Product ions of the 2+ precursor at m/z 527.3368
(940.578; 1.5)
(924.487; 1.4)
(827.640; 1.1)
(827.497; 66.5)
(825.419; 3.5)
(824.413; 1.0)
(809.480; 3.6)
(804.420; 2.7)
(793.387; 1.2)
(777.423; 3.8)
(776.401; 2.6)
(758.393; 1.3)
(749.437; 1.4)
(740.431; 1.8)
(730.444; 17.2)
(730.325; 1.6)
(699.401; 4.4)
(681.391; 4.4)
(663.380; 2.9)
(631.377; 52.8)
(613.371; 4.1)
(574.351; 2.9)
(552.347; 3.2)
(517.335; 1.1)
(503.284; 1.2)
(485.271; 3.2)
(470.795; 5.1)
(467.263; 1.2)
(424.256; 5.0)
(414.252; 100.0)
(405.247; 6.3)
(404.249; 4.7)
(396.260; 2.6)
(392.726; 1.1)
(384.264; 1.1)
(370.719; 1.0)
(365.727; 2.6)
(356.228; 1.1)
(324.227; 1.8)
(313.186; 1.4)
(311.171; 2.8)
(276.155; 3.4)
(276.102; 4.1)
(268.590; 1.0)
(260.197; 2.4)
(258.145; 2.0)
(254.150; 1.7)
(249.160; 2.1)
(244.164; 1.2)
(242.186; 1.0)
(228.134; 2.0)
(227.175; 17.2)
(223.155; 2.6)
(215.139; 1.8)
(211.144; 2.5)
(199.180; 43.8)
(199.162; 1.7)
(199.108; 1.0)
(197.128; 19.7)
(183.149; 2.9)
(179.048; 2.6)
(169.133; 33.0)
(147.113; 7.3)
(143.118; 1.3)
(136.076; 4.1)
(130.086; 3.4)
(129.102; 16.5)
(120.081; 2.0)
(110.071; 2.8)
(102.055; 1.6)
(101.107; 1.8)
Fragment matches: {"y_1+": 147.113, "y_2+": 276.155, "y_3+": 404.249, "y_4+": 517.335, "y_5+": 574.351, "y_6+": 631.377, "y_7+": 730.444, "y_7++": 365.727, "y_8+": 827.497, "y_8++": 414.252, "y_9+": 940.578, "y_9++": 470.795, "b_2+": 227.175, "b_3+": 324.227, "y_1-H2O+": 129.102, "y_1-NH3+": 130.086, "y_2-H2O+": 258.145, "y_6-H2O+": 613.371, "y_8-H2O+": 809.480, "y_8-H2O++": 405.247, "a_2+": 199.180, "int PV-CO": 169.133, "int LP-CO": 183.149, "int PV": 197.128, "int LP": 211.144, "int GGI": 228.134, "int IK": 242.186, "int PVG": 254.150, "int PVGG": 311.171, "int GGIK": 356.228, "int PVGGI": 424.256, "int PVGGIK": 552.347, "imm(K)": 101.107, "imm(E)": 102.055}
Best candidate: ILPVGGIKEK - very high
Mods: none
Theoretical neutral mass: 1052.6594 Da
Matched intensity: 85%
Bond coverage: 9 of 9
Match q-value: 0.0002
From protein: Lon protease homolog, mitochondrial (LONP1, P36776)

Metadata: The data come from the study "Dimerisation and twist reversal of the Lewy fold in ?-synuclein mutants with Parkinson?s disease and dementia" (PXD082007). Sample species: Homo sapiens. The sample: material: brain; extract: sarkosyl-insoluble fraction; method: label-free LC-MS/MS, Q Exactive Plus. The proteins underwent trypsin digestion. Fragment ions were generated by HCD.